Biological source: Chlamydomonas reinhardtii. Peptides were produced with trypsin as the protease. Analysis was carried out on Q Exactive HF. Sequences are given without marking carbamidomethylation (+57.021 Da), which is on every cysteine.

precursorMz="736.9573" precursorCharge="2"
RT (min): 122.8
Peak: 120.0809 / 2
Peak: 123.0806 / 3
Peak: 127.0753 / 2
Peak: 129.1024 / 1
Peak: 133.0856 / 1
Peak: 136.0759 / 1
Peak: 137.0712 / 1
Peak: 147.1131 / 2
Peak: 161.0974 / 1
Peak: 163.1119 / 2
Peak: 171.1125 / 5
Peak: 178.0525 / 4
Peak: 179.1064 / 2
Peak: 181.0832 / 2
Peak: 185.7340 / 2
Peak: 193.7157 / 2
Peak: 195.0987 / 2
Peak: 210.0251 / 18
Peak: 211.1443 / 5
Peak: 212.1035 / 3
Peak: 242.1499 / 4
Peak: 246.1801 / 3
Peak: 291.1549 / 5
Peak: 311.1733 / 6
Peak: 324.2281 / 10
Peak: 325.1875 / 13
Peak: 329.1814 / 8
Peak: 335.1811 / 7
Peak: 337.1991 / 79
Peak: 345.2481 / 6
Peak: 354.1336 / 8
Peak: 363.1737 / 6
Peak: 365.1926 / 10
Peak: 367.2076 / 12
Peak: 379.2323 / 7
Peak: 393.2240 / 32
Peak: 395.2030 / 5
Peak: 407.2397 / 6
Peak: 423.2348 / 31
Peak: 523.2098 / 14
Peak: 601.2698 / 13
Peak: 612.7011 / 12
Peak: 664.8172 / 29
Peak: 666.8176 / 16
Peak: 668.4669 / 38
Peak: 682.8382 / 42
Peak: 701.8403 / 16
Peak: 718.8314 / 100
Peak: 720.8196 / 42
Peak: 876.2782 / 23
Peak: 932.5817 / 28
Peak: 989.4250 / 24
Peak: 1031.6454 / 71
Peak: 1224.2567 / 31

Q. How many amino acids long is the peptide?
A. Number of residues: 14.

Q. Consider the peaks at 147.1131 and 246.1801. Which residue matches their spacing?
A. The separation is 99.0670, consistent with valine (V) at residue mass 99.0684.

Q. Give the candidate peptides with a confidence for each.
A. IGATVVTYPLIVVK [99%]

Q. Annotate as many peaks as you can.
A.
- 129.1024: y1-H2O
- 136.0759: imm(Y)
- 147.1131: y1
- 171.1125: b2
- 242.1499: b3
- 246.1801: y2
- 324.2281: internal-PLI
- 325.1875: b4-H2O
- 329.1814: internal-GATV
- 345.2481: y3
- 668.4669: y6
- 932.5817: y8
- 1031.6454: y9

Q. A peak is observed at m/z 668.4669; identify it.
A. m/z 668.4669 is identified as y6, representing the last 6 residues (PLIVVK), charge 1+.

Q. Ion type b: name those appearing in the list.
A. b2 and b3.